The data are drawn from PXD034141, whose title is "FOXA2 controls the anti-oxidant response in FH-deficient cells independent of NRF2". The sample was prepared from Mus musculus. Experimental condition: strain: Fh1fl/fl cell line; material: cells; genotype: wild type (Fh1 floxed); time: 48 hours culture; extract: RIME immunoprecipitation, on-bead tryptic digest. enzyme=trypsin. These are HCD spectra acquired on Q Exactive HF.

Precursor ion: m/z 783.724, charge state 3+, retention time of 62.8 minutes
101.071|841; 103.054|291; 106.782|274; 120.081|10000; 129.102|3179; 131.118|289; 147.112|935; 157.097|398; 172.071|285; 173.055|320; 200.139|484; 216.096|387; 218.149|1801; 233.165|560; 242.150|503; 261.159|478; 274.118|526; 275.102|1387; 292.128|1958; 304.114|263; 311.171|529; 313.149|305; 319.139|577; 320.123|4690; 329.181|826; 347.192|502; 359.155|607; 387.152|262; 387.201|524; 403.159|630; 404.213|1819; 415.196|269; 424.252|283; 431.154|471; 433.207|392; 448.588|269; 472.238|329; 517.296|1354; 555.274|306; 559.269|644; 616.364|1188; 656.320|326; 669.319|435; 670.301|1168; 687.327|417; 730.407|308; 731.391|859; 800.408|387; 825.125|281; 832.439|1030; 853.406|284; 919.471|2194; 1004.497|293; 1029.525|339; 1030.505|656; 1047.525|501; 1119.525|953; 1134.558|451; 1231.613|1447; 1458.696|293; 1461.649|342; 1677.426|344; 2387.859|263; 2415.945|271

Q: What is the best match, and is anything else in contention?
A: NGFIQSLKDDPSQSTN(deam)VLGEAK
Estimated probability: 98%

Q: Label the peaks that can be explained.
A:
147.112,y1 +K
218.149,y2 +A
347.192,y3 +E
404.213,y4 +G
517.296,y5 +L
616.364,y6 +V
731.391,y7 +N(deam)
832.439,y8 +T
919.471,y9 +S
1047.525,y10 +Q
1134.558,y11 +S
1231.613,y12 +P
172.071,b2 +NG
319.139,b3 +F
129.102,y1-18
200.139,y2-18
329.181,y3-18
1029.525,y10-18
1030.505,y10-17
559.269,y11-17(2+)
415.196,b4-17
216.096,internal-QS
233.165,internal-FI-28
242.150,internal-IQ
261.159,internal-FI
304.114,internal-STN(deam)
313.149,internal-PSQ
359.155,internal-KDD
472.238,internal-LKDD
101.071,imm(Q)
120.081,imm(F)

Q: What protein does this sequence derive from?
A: Immunoglobulin G-binding protein A (spa, P38507, Staphylococcus aureus), residues 123 to 144.

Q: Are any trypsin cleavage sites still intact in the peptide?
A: Missed cleavages: 1; C-terminal to K8.

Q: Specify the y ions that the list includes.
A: y1, y2, y3, y4, y5, y6, y7, y8, y9, y10, y11 and y12.

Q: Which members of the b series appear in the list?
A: b2 and b3.